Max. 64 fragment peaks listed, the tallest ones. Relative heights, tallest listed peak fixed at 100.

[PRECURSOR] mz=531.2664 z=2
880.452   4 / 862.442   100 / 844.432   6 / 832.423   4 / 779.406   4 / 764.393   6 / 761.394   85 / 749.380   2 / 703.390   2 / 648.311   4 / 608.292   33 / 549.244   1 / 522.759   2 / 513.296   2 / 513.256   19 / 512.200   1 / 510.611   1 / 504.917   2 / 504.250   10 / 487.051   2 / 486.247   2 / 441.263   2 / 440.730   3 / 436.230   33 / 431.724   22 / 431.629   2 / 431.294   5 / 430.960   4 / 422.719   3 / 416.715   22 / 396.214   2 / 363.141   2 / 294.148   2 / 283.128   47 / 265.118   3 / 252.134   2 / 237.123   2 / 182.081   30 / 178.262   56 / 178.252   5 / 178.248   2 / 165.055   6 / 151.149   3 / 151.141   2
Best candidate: EPARPDITY
Confidence in the match: near certain
Elemental formula: C47H72N12O16
Monoisotopic mass: 1060.5189 Da
Share of listed intensity explained: 68%
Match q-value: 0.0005
Protein match: Coiled-coil-helix-coiled-coil-helix domain-containing protein 2 (CHCHD2, Q9Y6H1)
Position in protein: 91-99
Protein's organism: Homo sapiens
Peaks accounted for: b8-H2O 862.442, b7-H2O 761.394, y2 283.128, b4-H2O 436.230, y5 608.292, y1 182.081, b8-H2O²⁺ 431.724, y6 764.393, b6-H2O 648.311, b8 880.452, b7 779.406, b8²⁺ 440.730, y2-H2O 265.118, y3 396.214

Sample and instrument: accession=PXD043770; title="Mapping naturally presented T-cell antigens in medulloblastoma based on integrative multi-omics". Sample from Homo sapiens. Sample details: material: brain tumor tissue; clinical group: medulloblastoma; extract: HLA class I immunoprecipitation (W6/32). Which protease was used? None; the peptides were measured undigested. Spectra from Orbitrap Fusion Lumos, fragmentation method CID.